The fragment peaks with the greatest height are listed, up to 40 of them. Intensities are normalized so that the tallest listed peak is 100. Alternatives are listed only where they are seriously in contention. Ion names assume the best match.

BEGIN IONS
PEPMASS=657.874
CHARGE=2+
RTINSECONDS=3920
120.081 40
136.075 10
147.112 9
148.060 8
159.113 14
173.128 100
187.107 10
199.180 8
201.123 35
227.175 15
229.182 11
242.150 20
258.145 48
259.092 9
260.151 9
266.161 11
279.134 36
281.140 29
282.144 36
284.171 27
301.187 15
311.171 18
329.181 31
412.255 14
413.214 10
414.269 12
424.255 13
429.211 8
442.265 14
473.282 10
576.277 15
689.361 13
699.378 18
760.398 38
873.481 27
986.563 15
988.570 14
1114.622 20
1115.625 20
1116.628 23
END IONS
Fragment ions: {"Y immonium": 136.08, "y1+": 147.11, "a2+": 173.13, "int(LI-CO)": 199.18, "b2+": 201.12, "int(LI)": 227.18, "int(LGA)": 242.15, "b3+": 258.15, "y2-H2O+": 266.16, "y2+": 284.17, "a4+": 301.19, "b4-H2O+": 311.17, "b4+": 329.18, "y3+": 413.21, "a5+": 414.27, "b5-H2O+": 424.26, "b5+": 442.27, "y4+": 576.28, "y5+": 689.36, "y6+": 760.40, "y7+": 873.48, "y8+": 986.56, "y10+": 1114.62, "y10+ 13C": 1115.63, "y10+ 13C2": 1116.63}
Assignment: SLGALIALYEHK
Match confidence: very high, 99%
Molecular formula: C61H99N15O17 | Matched intensity: 68% | Cleavages seen: 10 of 11 | Protein match: Glucose-6-phosphate isomerase (pgi, P0A6T2) | Position in protein: 481-492 | Observed mass: 1313.733 Da | Cleavage: one end was not made by the enzyme | Order not shown by the fragments: S1-L2

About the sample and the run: The sample was obtained from Escherichia coli. Recorded for this sample: material: cells; medium: M9 minimal medium with glucose; extract: TCA-acetone protein extract, FASP tryptic digest; treatment: 13C-glucose labelling; dose: 5% 13C atom abundance. Digestion protease: trypsin. Precursors were fragmented using HCD; instrument: Orbitrap Fusion.